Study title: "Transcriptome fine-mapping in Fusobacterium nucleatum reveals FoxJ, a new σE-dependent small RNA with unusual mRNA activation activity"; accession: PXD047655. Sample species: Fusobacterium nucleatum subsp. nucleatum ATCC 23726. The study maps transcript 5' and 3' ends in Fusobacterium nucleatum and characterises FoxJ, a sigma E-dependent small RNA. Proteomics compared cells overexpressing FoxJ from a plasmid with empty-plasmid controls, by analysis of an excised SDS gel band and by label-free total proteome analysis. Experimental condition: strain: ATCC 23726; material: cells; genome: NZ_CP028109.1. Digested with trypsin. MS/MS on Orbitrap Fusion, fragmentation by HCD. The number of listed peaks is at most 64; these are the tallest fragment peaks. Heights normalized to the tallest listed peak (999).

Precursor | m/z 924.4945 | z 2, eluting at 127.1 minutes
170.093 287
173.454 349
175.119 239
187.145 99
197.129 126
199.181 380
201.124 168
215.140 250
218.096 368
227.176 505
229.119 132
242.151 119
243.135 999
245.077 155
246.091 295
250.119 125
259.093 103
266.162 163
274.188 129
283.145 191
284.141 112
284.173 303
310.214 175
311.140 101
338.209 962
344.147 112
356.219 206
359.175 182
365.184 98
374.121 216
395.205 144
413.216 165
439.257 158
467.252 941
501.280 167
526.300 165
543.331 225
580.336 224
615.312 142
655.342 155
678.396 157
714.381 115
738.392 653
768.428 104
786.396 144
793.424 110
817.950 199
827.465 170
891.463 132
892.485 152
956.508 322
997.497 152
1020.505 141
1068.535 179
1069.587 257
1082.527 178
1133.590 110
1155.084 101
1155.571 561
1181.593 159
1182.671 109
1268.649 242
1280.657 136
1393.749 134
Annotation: 284.173 y2 +HK, 413.216 y3 +E, 526.300 y4 +I, 655.342 y5 +E, 768.428 y6 +I, 997.497 y8 +ND, 1068.535 y9 +A, 1155.571 y10 +S, 1268.649 y11 +L, 338.209 b3 +(pyro)-QIL, 467.252 b4 +E, 580.336 b5 +L, 266.162 y2-H2O, 395.205 y3-H2O, 197.129 a2, 310.214 a3, 439.257 a4, 356.219 ILE internal
Candidates:
#1 (pyro)-QILELLSANDIEIEHK - confident, 99%
Modifications: cyclisation to pyroglutamate on the N-terminus
Chemical formula: C82H134N20O28
Calculated monoisotopic mass: 1846.9676 Da
Mass error: +3.7 ppm
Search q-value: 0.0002
Protein match: CBS domain protein (HMPREF0397_1783, D5REZ8)
Location: 147-162
Species: Fusobacterium nucleatum
Observed mass: 1846.974 Da
Order not shown by the fragments: Q1-L3, N9-D10, H15-K16